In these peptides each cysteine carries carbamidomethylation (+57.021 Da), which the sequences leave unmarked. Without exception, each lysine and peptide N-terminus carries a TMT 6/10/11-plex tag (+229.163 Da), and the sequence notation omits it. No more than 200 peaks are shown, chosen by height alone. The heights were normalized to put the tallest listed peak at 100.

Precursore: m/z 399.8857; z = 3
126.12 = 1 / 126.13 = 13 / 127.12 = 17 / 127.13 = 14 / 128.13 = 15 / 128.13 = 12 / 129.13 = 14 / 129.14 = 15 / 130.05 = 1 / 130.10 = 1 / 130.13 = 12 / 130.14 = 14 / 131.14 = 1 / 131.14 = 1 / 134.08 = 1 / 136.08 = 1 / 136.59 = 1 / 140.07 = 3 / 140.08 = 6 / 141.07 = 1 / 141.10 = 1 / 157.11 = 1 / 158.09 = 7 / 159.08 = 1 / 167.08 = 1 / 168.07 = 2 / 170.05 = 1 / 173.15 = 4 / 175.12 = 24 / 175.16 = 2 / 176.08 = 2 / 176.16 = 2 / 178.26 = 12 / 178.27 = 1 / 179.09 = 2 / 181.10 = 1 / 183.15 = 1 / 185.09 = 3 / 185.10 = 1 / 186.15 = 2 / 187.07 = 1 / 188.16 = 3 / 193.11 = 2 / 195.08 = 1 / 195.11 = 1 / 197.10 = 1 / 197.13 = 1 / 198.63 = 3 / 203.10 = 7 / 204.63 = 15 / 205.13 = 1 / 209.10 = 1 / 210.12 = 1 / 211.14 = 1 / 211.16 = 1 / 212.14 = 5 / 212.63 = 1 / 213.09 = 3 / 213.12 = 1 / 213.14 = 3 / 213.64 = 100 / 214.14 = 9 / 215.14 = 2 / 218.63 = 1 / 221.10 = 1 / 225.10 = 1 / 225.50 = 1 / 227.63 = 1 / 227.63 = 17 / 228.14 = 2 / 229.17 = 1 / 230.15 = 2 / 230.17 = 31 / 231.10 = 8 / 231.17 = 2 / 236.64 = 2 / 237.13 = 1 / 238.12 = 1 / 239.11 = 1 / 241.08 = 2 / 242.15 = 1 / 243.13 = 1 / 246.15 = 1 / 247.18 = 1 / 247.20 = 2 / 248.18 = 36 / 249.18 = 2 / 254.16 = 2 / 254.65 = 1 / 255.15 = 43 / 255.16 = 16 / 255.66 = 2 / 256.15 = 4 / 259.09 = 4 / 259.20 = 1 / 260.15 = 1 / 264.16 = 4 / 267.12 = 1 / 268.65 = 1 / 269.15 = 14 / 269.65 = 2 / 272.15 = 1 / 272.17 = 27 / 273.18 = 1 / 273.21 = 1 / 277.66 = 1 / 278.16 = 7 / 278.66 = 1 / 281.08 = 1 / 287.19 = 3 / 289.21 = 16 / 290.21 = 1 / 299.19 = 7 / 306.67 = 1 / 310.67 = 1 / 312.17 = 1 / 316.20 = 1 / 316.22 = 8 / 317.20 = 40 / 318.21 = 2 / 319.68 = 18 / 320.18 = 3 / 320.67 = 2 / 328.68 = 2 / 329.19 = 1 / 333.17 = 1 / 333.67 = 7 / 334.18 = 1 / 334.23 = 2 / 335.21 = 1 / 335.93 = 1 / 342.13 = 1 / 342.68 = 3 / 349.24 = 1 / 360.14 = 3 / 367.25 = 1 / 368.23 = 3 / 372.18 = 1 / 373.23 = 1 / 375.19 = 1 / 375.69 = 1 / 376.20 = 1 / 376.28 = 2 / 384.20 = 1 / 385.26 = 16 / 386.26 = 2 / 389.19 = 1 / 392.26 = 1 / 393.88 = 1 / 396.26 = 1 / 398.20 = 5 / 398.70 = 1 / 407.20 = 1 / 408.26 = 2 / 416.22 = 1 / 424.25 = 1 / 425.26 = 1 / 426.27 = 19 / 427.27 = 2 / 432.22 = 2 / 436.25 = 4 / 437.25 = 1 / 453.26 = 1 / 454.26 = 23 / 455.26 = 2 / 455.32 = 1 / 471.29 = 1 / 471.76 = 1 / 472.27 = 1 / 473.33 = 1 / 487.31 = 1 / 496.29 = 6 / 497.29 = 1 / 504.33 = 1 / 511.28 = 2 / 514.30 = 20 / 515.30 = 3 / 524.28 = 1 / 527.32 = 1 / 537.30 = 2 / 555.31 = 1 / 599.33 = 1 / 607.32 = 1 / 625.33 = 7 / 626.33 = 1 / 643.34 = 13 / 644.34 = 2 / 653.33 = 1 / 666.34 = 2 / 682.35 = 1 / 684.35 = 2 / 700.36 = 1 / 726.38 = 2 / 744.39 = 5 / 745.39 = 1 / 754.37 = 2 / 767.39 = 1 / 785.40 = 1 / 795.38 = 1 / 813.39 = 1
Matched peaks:
- 175.12: y1
- 272.17: y2
- 136.59: y2++
- 385.26: y3
- 514.30: y4
- 643.34: y5
- 744.39: y6
- 317.20: b1
- 454.26: b2
- 227.63: b2++
- 555.31: b3
- 278.16: b3++
- 684.35: b4
- 342.68: b4++
- 813.39: b5
- 407.20: b5++
- 157.11: y1-H2O
- 158.09: y1-NH3
- 254.16: y2-H2O
- 255.15: y2-NH3
- 367.25: y3-H2O
- 368.23: y3-NH3
- 496.29: y4-H2O
- 625.33: y5-H2O
- 726.38: y6-H2O
- 432.22: y7-H2O++
- 436.25: b2-H2O
- 218.63: b2-H2O++
- 537.30: b3-H2O
- 269.15: b3-H2O++
- 666.34: b4-H2O
- 333.67: b4-H2O++
- 795.38: b5-H2O
- 398.20: b5-H2O++
- 289.21: a1
- 426.27: a2
- 527.32: a3
- 785.40: a5
- 393.88: parent-H2O+++
- 183.15: internal-LP-CO
- 203.10: internal-TE-CO
- 211.14: internal-LP
- 213.09: internal-TE-H2O
- 215.14: internal-EL-CO
- 221.10: internal-HT-H2O
- 231.10: internal-TE
- 239.11: internal-HT
- 241.08: internal-EE-H2O
- 243.13: internal-EL
- 259.09: internal-EE
- 342.13: internal-TEE-H2O
- 360.14: internal-TEE
- 372.18: internal-EEL
- 230.17: whole tag
- 126.12: reporter
- 126.13: reporter
- 127.12: reporter
- 127.13: reporter
- 128.13: reporter
- 128.13: reporter
- 129.13: reporter
- 129.14: reporter
- 130.13: reporter
- 130.14: reporter
- 131.14: reporter
- 131.14: reporter
- 228.14: b2++ isotope
- 231.17: whole tag isotope
- 256.15: y2-NH3 isotope
- 269.65: b3-H2O++ isotope
- 273.18: y2 isotope
- 278.66: b3++ isotope
- 290.21: a1 isotope
- 318.21: b1 isotope
- 334.18: b4-H2O++ isotope
- 386.26: y3 isotope
- 398.70: b5-H2O++ isotope
- 427.27: a2 isotope
- 437.25: b2-H2O isotope
- 455.26: b2 isotope
- 497.29: y4-H2O isotope
- 515.30: y4 isotope
- 626.33: y5-H2O isotope
- 644.34: y5 isotope
- 745.39: y6 isotope
Peptide: SHTEELPR [very high, 99%]
Modified residues: only the fixed ones
Calculated monoisotopic mass: 1196.6352 Da
Mass error: +0.0 ppm
Bonds covered: 7 of 7

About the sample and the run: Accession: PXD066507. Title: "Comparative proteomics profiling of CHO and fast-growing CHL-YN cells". Sample organism: Cricetulus griseus. RIPA lysis, DTT/iodoacetamide, SP3 cleanup, on-bead trypsin digestion, TMT10plex labelling, pooling, basic reversed-phase fractionation into 24 fractions; nanoLC C18 90 min gradient, Orbitrap Fusion Lumos, data-dependent top-15 HCD MS2. Digestion protease: trypsin. The measurements used Orbitrap Fusion Lumos as the mass spectrometer and HCD for fragmentation.